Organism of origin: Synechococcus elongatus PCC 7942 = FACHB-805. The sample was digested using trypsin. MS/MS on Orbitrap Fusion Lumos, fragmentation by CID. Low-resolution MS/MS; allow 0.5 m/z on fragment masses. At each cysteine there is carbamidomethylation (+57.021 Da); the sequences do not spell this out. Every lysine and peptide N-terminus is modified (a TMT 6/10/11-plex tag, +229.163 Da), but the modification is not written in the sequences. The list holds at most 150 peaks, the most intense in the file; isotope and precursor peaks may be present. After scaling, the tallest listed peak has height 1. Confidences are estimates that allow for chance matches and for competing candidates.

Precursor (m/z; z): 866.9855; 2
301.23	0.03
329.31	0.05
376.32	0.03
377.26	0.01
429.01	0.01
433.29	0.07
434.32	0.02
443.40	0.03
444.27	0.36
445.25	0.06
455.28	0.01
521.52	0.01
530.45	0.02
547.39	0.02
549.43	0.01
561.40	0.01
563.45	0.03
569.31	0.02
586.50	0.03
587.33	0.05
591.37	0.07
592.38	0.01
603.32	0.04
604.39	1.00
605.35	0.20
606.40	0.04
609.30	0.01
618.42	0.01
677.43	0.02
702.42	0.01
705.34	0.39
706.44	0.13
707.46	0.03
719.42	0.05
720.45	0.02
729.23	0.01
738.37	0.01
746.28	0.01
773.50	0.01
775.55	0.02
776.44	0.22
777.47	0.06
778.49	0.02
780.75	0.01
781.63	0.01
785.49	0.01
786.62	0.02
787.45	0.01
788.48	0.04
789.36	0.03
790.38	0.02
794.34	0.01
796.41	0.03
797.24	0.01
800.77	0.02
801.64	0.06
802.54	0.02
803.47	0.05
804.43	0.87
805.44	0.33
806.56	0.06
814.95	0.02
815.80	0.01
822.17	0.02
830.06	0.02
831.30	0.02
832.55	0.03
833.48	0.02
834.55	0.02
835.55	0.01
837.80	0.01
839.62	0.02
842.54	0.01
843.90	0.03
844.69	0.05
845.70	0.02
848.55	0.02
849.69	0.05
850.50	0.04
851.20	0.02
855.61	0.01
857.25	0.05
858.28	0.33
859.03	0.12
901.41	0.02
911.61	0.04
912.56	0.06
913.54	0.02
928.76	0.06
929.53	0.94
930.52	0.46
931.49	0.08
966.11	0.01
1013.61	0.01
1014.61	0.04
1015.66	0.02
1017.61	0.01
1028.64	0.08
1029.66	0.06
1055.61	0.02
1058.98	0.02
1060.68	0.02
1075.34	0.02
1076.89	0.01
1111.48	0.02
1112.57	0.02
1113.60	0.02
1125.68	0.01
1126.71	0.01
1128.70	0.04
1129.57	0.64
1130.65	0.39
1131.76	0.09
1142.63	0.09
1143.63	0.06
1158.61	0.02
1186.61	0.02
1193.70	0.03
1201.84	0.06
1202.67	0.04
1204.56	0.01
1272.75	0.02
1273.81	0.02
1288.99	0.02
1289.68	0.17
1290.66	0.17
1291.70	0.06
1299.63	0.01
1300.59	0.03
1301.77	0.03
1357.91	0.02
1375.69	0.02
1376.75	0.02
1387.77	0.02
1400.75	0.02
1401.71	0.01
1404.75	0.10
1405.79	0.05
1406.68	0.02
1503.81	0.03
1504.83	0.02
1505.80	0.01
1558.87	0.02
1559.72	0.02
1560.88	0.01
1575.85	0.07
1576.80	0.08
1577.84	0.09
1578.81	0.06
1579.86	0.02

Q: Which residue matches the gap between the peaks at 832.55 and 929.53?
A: Gap of 96.98 observed, consistent with residue mass 97.05 for proline (P).

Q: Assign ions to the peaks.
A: y4 604.39, y7 929.53, b5 804.43, b8 1129.57, y7 iso1 930.52, b4 705.34, b8 iso1 1130.65, b2 444.27, parent-H2O 2+ 858.28, b5 iso1 805.44, a5 776.44, y4 iso1 605.35, y10 1289.68, y10 iso1 1290.66, b4 iso1 706.44, y11 1404.75, y9 1142.63, y8 1028.64, y2 433.29, b3 591.37, b2 iso1 445.25, y9 iso1 1143.63, y7-NH3 912.56, y8 iso1 1029.66, y5 719.42, b1 329.31, y11 iso1 1405.79, y4-NH3 587.33, b7 1014.61, y1 376.32, a1 301.23, b10 1300.59, y6 832.55, b10 iso1 1301.77, b8-NH3 1112.57, y7-NH3 iso1 913.54, y5 iso1 720.45, a9 1158.61, b9 1186.61, y3 547.39, b8-NH3 iso1 1113.60, y2 iso1 434.32, b7 iso1 1015.66, b3 iso1 592.38

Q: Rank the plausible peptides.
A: VDFNVPLDGNGK (firm)